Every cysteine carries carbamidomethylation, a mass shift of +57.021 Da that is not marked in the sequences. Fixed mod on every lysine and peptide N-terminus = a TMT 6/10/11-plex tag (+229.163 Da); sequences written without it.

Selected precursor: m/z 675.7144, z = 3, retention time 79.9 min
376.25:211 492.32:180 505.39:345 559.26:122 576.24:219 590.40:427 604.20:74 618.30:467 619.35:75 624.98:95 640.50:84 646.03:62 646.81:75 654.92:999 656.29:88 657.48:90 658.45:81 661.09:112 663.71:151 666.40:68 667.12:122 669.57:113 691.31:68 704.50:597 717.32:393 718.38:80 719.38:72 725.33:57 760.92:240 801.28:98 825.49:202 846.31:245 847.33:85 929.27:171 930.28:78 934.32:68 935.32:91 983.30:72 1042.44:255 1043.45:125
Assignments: 654.92 (b9++), 704.50 (b10++), 618.30 (y3), 590.40 (b8++), 717.32 (y4), 505.39 (y2), 1042.44 (b7), 846.31 (y5), 760.92 (b11++), 376.25 (y1), 825.49 (b12++), 492.32 (y6++), 929.27 (b6), 1043.45 (b7 iso1), 559.26 (b3), 669.57 (prec-H2O+++), 801.28 (b5), 847.33 (y5 iso1), 718.38 (y4 iso1), 930.28 (b6 iso1), 619.35 (y3 iso1), 983.30 (y6)
Best candidate: AEEIEQLHEVIEK (confident)
Modifications: only the fixed ones
Calculated monoisotopic mass: 2024.1196 Da
Matched intensity: 77%
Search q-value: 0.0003
Organism: Homo sapiens

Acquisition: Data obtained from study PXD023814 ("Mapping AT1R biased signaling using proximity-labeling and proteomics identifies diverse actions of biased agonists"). Taxon: Homo sapiens. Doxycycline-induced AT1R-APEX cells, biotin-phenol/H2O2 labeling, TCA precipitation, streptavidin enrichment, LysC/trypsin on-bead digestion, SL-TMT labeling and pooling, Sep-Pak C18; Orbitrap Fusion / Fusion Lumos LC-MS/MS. Experimental condition: material: cells (streptavidin-enriched proximity-labeled proteins); genotype: doxycycline-inducible AT1R-APEX overexpression; extract: biotin-streptavidin enrichment; method: TMT multiplexed labeling, Orbitrap. Enzymatic digestion was performed using trypsin. Fragmented using CID. MS2 resolution: low (0.5 m/z tolerance).